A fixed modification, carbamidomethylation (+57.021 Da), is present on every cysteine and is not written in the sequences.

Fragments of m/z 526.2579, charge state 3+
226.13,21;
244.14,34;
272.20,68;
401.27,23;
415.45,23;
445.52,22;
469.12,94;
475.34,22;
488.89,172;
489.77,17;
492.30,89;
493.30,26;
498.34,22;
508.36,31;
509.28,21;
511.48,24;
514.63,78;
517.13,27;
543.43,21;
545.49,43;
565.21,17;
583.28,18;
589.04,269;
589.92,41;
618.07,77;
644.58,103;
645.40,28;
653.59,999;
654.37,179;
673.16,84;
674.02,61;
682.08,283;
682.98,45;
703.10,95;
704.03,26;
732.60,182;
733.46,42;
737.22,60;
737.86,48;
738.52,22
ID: DGVESIFHSIWMR
Confidence: secure
Mods: none
Calculated mass: 1575.7504 Da
Precursor mass error: +0.9 ppm
Bond coverage: 7 of 12
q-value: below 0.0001
Protein match: Gamma-butyrobetaine dioxygenase (A0A8W8I6D2)
Position in protein: 91-103
Measured neutral mass: 1575.752 Da
Peak identities:
| m/z | ion |
|---|---|
| 244.14 | a3 |
| 272.20 | b3 |
| 401.27 | b4 |
| 415.45 | y6++ |
| 469.12 | y11+++ |
| 488.89 | y7++ |
| 492.30 | y3 |
| 493.30 | y3 13C |
| 543.43 | b10++ |
| 545.49 | y8++ |
| 589.04 | y9++ |
| 644.58 | y10-H2O++ |
| 653.59 | y10++ |
| 703.10 | y11++ |

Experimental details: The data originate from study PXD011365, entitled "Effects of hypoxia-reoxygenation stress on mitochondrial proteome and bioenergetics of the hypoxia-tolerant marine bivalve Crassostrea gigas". Organism(s): Magallana gigas. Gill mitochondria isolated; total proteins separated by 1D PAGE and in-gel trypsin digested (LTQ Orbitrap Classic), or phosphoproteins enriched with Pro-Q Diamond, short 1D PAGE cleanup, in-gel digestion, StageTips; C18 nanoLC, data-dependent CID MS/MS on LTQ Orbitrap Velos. The sample: material: gill mitochondria; extract: phosphoprotein-enriched mitochondrial proteins. Proteolysis was carried out with trypsin. Fragment tolerance: 0.5 m/z.